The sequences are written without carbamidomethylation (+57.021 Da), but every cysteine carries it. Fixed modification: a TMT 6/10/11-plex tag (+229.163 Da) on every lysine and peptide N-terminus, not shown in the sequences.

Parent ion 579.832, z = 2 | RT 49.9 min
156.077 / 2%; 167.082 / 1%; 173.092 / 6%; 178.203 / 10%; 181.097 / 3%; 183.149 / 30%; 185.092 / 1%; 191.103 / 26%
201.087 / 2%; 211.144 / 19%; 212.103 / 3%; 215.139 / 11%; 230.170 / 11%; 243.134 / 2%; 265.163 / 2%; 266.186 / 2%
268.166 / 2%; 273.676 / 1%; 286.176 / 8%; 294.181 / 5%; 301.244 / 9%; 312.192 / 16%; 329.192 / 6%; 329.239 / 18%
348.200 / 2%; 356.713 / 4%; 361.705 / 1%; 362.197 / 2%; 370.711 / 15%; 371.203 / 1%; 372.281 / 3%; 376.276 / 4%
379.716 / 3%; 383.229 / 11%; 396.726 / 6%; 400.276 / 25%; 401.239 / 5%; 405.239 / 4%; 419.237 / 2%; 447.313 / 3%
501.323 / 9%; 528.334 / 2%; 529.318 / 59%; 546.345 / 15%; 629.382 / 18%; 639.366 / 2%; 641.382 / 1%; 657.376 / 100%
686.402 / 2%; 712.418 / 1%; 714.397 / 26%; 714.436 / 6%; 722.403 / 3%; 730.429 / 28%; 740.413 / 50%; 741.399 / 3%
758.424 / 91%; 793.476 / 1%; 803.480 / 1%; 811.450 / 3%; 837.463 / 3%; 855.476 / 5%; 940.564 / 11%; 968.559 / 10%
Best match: VAEQTPLTA [confident]
Molecular formula: C48[13C]4H88N11[15N]O17
Theoretical neutral mass: 1157.6495 Da
Share of listed intensity explained: 80%
Cleavages seen: 7 of 8
Source protein: Aldehyde dehydrogenase, mitochondrial (Aldh2, P47738)
Residues: 212-220
Taxon: Mus musculus
Precursor neutral mass: 1157.649 Da
Termini: one end was not made by the enzyme
Residues the ladder does not order: T8-A9
Labelled peaks: 657.376 b4, 758.424 b5, 529.318 b3, 740.413 b5-H2O, 183.149 PL-CO internal, 730.429 a5, 191.103 y2, 400.276 b2, 211.144 PL internal, 629.382 a4, 329.239 b1, 312.192 TPL internal, 230.170 intact tag, 940.564 a7, 383.229 y4-H2O, 215.139 LT internal, 968.559 b7, 501.323 a3, 301.244 a1, 286.176 y3-H2O, 173.092 y2-H2O, 401.239 y4, 294.181 TPL-H2O internal, 855.476 b6, 372.281 a2, 837.463 b6-H2O, 741.399 b5-NH3, 639.366 b4-H2O, 201.087 AE internal

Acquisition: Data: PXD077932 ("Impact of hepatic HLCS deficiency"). The sample derives from Mus musculus. Experimental condition: run type: fraction series; material: liver; genotype: Hlcs floxed; time: 24 h fasted; tmt mix: eGFP-injected control and iCre-injected Hlcs liver knockout; fraction: 21. The proteins had been digested by trypsin. Fragmentation: HCD; instrument: Orbitrap Fusion Lumos.